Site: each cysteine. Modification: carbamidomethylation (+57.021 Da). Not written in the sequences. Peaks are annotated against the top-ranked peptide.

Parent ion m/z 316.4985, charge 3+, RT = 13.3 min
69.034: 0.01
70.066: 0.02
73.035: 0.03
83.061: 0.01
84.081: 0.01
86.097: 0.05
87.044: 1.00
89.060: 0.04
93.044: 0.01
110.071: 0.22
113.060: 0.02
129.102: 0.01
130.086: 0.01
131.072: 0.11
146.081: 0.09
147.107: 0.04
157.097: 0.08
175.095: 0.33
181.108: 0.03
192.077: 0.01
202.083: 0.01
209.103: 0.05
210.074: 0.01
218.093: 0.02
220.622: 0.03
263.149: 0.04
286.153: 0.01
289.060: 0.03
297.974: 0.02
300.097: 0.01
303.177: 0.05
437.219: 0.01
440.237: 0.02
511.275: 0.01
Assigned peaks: {"y2 +QR": 303.177, "y3 +H": 440.237, "y3²⁺": 220.622, "y4 +A": 511.275, "b2 +HA": 209.103, "b4 +LD": 437.219, "y2-NH3": 286.153, "a2": 181.108, "imm. L/I": 86.097, "imm. H": 110.071}
Best hit: HALDAHQR
Probability correct: 99%
Alternatives: none
Modified residues: none; Molecular formula: C39H62N16O12; Calculated mass: 946.4733 Da; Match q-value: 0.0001; Protein match: V-type proton ATPase subunit F (Atp6v1f, Q9D1K2); Location: 76-83; Observed mass: 946.474 Da

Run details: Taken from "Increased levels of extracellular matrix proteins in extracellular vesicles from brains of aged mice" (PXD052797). The biological source of the sample is Mus musculus. Proteins were digested with trypsin. The data come from Q Exactive HF.